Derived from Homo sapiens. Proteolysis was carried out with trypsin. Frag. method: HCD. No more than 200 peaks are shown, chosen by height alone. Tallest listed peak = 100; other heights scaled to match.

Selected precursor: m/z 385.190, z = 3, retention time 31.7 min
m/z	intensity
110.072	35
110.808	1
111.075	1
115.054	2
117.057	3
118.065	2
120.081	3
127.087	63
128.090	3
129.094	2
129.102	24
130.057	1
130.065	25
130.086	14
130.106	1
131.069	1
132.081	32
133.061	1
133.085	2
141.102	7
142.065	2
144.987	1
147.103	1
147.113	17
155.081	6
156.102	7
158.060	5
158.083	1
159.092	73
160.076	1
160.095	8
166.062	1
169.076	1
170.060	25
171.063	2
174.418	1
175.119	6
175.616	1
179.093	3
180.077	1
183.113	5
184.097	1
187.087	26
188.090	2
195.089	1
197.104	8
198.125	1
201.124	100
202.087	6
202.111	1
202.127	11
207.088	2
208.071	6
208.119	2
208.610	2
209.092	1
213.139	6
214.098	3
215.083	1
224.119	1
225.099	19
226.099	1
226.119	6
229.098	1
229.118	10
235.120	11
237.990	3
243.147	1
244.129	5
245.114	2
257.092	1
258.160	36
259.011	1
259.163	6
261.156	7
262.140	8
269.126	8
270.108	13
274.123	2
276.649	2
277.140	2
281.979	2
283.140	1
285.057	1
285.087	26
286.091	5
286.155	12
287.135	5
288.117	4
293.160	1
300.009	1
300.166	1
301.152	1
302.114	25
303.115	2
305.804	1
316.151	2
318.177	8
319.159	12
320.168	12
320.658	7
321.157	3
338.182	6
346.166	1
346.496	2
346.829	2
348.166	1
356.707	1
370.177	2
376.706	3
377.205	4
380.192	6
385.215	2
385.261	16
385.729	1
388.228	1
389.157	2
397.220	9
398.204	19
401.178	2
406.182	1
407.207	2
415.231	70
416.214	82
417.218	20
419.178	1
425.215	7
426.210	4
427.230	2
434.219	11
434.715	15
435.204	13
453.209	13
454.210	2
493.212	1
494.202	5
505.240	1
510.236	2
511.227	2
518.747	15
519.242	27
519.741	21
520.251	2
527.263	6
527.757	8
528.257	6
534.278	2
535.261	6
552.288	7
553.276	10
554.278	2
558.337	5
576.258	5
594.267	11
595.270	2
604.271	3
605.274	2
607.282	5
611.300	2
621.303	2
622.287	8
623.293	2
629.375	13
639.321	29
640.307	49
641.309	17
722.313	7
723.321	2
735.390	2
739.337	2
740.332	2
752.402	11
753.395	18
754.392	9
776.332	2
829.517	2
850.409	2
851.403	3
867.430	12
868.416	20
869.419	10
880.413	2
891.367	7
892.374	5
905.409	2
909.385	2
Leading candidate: VWDISHPGN(+0.98)K
Confidence: probable
Modifications: deamidation on N9; Monoisotopic mass: 1152.5564 Da; Matched intensity: 43%; Cleavages seen: 9 of 9; Order taken from the database: none
Peak assignments: 416.214 = y4, 159.092 = immonium W, 640.307 = y6, 258.160 = a2, 110.072 = immonium H, 519.242 = y9-NH3 2+, 129.102 = y1-H2O, 519.741 = y9-NH3 2+ isotope, 417.218 = y4 isotope, 868.416 = y8, 398.204 = y4-H2O, 753.395 = y7, 147.113 = y1, 641.309 = y6 isotope, 518.747 = y9-H2O 2+, 434.715 = y8 2+, 130.086 = y1-NH3, 270.108 = internal-PGN(+0.98), 453.209 = internal-DISH, 286.155 = b2, 319.159 = y3, 553.276 = y5, 869.419 = y8 isotope, 754.392 = y7 isotope, 527.757 = y9 2+, 262.140 = y2, 160.095 = immonium W isotope, 622.287 = y6-H2O, 320.658 = y6 2+, 259.163 = a2 isotope, 528.257 = y9 2+ isotope, 338.182 = internal-ISH, 244.129 = y2-H2O, 377.205 = y7 2+, 321.157 = y6 2+ isotope, 851.403 = y8-NH3, 208.610 = y4 2+, 316.151 = internal-DIS, 454.210 = internal-DISH isotope, 735.390 = y7-H2O, 623.293 = y6-H2O isotope, 850.409 = y8-H2O, 277.140 = y5 2+, 401.178 = b3, 554.278 = y5 isotope, 245.114 = y2-NH3, 301.152 = y3-H2O, 111.075 = immonium H isotope